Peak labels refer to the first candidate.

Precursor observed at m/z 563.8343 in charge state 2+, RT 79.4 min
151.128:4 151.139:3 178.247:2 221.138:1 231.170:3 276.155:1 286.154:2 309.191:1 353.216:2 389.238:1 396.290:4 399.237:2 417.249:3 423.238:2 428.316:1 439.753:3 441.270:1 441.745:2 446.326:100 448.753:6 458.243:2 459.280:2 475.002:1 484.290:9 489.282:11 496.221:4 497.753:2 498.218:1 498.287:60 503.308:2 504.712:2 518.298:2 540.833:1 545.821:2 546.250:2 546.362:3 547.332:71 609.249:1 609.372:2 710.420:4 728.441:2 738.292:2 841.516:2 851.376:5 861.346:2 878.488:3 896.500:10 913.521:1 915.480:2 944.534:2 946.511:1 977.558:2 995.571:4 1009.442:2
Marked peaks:
m/z 231.170: y2+
m/z 286.154: b2+
m/z 399.237: b3+
m/z 417.249: y3+
m/z 439.753: b7-H2O++
m/z 448.753: b7++
m/z 489.282: b8-H2O++
m/z 498.287: b8++
m/z 518.298: y4+
m/z 609.372: b5+
m/z 710.420: b6+
m/z 728.441: y6+
m/z 841.516: y7+
m/z 878.488: b7-H2O+
m/z 896.500: b7+
m/z 977.558: b8-H2O+
m/z 995.571: b8+
Call: ERLPLTWVL, probability 0.99
PTMs: none
Chemical formula: C54H87N13O13
Calculated monoisotopic mass: 1125.6546 Da
Precursor error: -0.5 ppm
Share of listed intensity explained: 32%
Backbone bonds with an ion: 6 of 8
Protein: Transformation/transcription domain-associated protein (TRRAP, Q9Y4A5)
Protein positions: 1169-1177
Neutral mass: 1125.654 Da

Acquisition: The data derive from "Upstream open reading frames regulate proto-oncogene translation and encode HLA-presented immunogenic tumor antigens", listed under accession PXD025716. organism=Homo sapiens. Recorded for this sample: material: CD34-enriched hematopoietic progenitor cells from mobilized blood; clinical group: benign (no hematological malignancy); extract: HLA class I peptides (W6/32 immunoaffinity); method: nano-LC-MS/MS, Orbitrap Fusion Lumos, CID, positive. The samples were not digested with a protease. Fragmentation by CID.